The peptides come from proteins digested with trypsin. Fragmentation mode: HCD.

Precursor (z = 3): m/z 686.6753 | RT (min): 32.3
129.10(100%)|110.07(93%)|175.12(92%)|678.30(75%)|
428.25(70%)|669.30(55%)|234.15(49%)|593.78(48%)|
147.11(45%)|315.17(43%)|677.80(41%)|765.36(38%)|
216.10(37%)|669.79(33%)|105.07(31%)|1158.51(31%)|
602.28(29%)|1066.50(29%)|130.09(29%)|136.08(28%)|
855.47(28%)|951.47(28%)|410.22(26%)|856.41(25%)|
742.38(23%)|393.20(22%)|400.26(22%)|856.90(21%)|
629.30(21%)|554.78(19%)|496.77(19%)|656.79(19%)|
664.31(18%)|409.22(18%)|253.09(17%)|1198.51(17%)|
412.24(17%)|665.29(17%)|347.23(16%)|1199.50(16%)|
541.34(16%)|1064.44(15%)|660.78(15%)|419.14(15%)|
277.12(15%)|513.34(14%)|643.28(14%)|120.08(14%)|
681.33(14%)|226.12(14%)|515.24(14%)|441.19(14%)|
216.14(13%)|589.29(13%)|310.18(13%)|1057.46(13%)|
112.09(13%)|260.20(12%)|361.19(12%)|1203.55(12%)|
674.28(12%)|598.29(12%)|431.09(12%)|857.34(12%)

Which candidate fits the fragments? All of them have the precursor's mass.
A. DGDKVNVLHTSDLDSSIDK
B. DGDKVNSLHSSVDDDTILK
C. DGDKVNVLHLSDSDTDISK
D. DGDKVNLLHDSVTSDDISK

Which one? D, DGDKVNLLHDSVTSDDISK. Tally of matched b and y ions: 4 for A, 4 for B, 7 for C and 15 for D.

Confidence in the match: 99%
Matched peaks: H immonium (110.07); y1-H2O (129.10); y1-NH3 (130.09); y1 (147.11); y2-H2O (216.14); y2 (234.15); y3 (347.23); internal-TSDD (419.14); b9 2+ (496.77); b5 (515.24); b11-NH3 2+ (589.29); y11-NH3 2+ (593.78); y11 2+ (602.28); b6 (629.30); y6 (664.31); b7 (742.38); y7 (765.36); b8 (855.47); b16 2+ (856.41); y9 (951.47); y10 (1066.50); y11 (1203.55)